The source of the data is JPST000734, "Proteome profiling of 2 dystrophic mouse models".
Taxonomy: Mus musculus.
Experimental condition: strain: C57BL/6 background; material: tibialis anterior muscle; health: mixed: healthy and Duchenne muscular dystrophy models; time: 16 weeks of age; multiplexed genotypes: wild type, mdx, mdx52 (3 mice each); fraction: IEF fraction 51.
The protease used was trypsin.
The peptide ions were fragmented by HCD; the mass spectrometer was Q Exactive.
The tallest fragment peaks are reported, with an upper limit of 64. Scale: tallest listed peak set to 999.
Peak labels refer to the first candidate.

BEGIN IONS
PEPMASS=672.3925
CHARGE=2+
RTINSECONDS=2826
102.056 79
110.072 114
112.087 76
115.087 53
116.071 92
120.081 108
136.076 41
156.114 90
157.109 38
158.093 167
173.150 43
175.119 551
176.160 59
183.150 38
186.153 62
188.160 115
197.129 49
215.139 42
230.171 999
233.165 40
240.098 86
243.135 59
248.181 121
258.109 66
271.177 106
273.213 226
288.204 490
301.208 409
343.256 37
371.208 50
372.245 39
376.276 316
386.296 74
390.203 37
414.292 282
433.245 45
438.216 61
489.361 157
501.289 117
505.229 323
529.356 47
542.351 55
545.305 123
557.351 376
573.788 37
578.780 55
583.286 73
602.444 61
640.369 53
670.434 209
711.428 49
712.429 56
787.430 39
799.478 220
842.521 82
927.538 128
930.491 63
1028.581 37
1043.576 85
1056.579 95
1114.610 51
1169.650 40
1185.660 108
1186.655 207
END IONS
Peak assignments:
  230.171 cleaved tag
  175.119 y1
  288.204 y2
  301.208 b1
  557.351 b3
  414.292 b2
  273.213 a1
  799.478 b5
  670.434 b4
  158.093 y1-NH3
  927.538 b6
  545.305 y4
  271.177 y2-NH3
  1056.579 b7
  240.098 int(EQ-H2O)
  1043.576 y8
  102.056 Imm-E
  112.087 Imm-R-NH3
  386.296 a2
  258.109 int(EQ)
  930.491 y7
  243.135 int(LE)
  529.356 a3
  215.139 int(LE-CO)
  787.430 y6
  157.109 y1-H2O
  1028.581 a7
Top hit: (+229.16)-ALE(+14.02)LEQELR, probability 90%
Formula: C56[13C]4H103N14[15N]O19
Calculated mass: 1342.7659 Da
Intensity explained: 62%
Bond coverage: 8 of 8
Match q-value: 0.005
Protein: Alanine aminotransferase 1 (Gpt, Q8QZR5)
Location: 45-53
Organism: Mus musculus
Order not fixed by the main ion series: none